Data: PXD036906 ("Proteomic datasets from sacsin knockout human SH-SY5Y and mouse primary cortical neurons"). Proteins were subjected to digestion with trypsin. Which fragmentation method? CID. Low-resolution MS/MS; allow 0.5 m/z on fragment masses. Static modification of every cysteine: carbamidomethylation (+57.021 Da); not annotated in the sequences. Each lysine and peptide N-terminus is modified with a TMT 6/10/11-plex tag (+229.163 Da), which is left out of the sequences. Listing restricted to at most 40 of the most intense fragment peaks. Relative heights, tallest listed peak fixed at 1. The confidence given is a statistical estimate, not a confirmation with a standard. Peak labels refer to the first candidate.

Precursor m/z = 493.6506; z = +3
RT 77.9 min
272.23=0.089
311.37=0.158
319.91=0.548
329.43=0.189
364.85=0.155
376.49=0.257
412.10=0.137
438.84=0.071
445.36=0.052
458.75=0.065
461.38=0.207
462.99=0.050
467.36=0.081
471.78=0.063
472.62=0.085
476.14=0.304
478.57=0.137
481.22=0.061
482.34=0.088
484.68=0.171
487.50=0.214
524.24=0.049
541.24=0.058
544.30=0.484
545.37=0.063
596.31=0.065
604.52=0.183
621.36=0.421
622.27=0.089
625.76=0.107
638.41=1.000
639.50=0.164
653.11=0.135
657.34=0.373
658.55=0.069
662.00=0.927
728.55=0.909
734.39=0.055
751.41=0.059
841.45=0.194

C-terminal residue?
Residue: arginine (R).

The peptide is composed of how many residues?
It contains 12 residues.

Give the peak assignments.
y2 +PR 272.23; y4 +LR 541.24; y5 +P 638.41; y5²⁺ 319.91; y6 +L 751.41; y6²⁺ 376.49; b3 +GAS 445.36; b4 +V 544.30; b5 +L 657.34; b5²⁺ 329.43; b6 +A 728.55; b6²⁺ 364.85; b7 +L 841.45; b10²⁺ +PLR 604.52; b11²⁺ +P 653.11; y4-NH3 524.24; y6-NH3 734.39; y7²⁺ or b7-H2O²⁺ 412.10; b4 M+1 545.37; y5 M+1 639.50

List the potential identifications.
GASVLALPLRPR
Estimated probability: 0.99
Runners-up: nothing close

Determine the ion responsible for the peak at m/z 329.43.
m/z 329.43, ion b5²⁺, the first 5 residues (GASVL), charge 2+.